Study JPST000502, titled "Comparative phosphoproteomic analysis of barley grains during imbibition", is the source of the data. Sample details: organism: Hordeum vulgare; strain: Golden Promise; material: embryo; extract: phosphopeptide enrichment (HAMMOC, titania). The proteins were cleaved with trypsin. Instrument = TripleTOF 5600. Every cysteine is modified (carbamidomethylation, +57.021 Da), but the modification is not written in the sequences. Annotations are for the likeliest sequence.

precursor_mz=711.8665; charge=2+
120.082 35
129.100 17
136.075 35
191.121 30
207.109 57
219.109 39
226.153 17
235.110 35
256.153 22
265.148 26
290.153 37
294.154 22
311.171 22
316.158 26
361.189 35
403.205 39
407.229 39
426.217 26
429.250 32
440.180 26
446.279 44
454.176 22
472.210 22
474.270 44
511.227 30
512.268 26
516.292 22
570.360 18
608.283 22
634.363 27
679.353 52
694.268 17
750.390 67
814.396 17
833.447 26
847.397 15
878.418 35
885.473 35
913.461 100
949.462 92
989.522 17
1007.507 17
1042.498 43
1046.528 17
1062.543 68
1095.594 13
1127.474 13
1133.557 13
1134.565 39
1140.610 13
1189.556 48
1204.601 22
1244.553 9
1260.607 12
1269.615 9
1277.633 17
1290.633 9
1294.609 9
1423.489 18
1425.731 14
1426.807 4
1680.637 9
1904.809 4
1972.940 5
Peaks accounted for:
  294.154 y2
  407.229 y3
  634.363 y6
  878.418 y8
  949.462 y9
  1062.543 y10
  1204.601 y12
  219.109 b2
  290.153 b3
  361.189 b4
  474.270 b5
  129.100 y1-H2O
  570.360 y6-CH4SO
  191.121 a2
  120.082 Imm-F
Best candidate: AFAALADEGGLIM(+15.99)K
How sure: confident, 99%
Modified residues: oxidation on M13; Formula: C63H103N15O20S; Calculated monoisotopic mass: 1421.7225 Da; Backbone bonds with an ion: 8 of 13; Measured neutral mass: 1421.718 Da; Order not shown by the fragments: A1-F2, D7-E8, G9-L11, M13-K14